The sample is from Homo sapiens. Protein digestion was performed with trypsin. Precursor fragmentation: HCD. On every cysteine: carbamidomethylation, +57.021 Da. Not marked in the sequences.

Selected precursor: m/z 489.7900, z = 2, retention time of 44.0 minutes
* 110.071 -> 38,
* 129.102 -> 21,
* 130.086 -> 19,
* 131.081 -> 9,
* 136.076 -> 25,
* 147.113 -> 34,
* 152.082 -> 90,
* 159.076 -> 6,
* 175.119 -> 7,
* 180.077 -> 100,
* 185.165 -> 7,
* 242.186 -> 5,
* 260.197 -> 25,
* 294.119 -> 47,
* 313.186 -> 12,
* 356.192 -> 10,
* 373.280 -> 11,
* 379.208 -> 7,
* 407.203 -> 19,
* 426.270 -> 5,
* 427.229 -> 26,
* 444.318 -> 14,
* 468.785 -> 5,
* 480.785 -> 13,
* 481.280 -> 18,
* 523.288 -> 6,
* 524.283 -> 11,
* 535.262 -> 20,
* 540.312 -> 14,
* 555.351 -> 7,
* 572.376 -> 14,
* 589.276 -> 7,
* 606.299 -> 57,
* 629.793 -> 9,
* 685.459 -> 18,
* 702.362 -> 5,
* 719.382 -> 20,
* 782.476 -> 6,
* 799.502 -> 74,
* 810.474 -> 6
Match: [Acetyl]-HNIQALLK [near certain, 99%]
Chemical formula: C44H75N13O12 | Precursor mass error: -0.4 ppm | Neutral mass: 977.565 Da | Residues the ladder does not order: none
Fragment assignments:
* 110.071 -> 38 = imm H,
* 129.102 -> 21 = y1-H2O,
* 130.086 -> 19 = y1-NH3,
* 131.081 -> 9 = ?,
* 136.076 -> 25 = ?,
* 147.113 -> 34 = y1,
* 152.082 -> 90 = a1,
* 159.076 -> 6 = ?,
* 175.119 -> 7 = ?,
* 180.077 -> 100 = b1,
* 185.165 -> 7 = ?,
* 242.186 -> 5 = y2-H2O,
* 260.197 -> 25 = y2,
* 294.119 -> 47 = b2,
* 313.186 -> 12 = IQA internal,
* 356.192 -> 10 = NIQ internal,
* 373.280 -> 11 = y3,
* 379.208 -> 7 = a3,
* 407.203 -> 19 = b3,
* 426.270 -> 5 = IQAL internal,
* 427.229 -> 26 = NIQA internal,
* 444.318 -> 14 = y4,
* 468.785 -> 5 = ?,
* 480.785 -> 13 = prec-H2O 2+,
* 481.280 -> 18 = prec-NH3 2+,
* 523.288 -> 6 = ?,
* 524.283 -> 11 = ?,
* 535.262 -> 20 = b4,
* 540.312 -> 14 = ?,
* 555.351 -> 7 = y5-NH3,
* 572.376 -> 14 = y5,
* 589.276 -> 7 = b5-NH3,
* 606.299 -> 57 = b5,
* 629.793 -> 9 = ?,
* 685.459 -> 18 = y6,
* 702.362 -> 5 = b6-NH3,
* 719.382 -> 20 = b6,
* 782.476 -> 6 = y7-NH3,
* 799.502 -> 74 = y7,
* 810.474 -> 6 = ?